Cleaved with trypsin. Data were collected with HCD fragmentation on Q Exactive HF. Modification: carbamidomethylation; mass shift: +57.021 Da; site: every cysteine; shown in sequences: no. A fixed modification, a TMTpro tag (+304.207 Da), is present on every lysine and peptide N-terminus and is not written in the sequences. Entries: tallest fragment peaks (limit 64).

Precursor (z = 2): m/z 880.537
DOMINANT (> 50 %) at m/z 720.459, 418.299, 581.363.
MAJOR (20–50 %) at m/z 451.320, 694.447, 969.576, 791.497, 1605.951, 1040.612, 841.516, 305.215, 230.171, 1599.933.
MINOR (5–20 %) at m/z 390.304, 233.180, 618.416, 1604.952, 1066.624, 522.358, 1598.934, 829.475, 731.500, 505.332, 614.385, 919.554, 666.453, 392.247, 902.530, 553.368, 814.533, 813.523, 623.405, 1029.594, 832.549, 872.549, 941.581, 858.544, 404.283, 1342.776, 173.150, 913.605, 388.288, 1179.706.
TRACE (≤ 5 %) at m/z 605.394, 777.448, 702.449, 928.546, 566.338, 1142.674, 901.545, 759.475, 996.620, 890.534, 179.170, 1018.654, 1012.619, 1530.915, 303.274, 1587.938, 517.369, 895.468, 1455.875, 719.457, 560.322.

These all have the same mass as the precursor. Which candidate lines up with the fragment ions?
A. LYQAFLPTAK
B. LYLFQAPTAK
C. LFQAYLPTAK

B, sequence LYLFQAPTAK.

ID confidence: 99%
Assigned peaks: 720.459 (y4); 418.299 (b1); 581.363 (b2); 451.320 (y1); 694.447 (b3); 969.576 (b5); 791.497 (y5); 1040.612 (b6); 841.516 (b4); 305.215 (cleaved tag); 390.304 (a1); 1066.624 (y7); 522.358 (y2); 505.332 (y2-NH3); 919.554 (y6); 666.453 (a3); 902.530 (y6-NH3); 553.368 (a2); 814.533 (a4 M+1); 813.523 (a4); 623.405 (y3); 941.581 (a5); 1342.776 (y9); 1179.706 (y8); 605.394 (y3-H2O); 702.449 (y4-H2O); 901.545 (y6-H2O); 1012.619 (a6)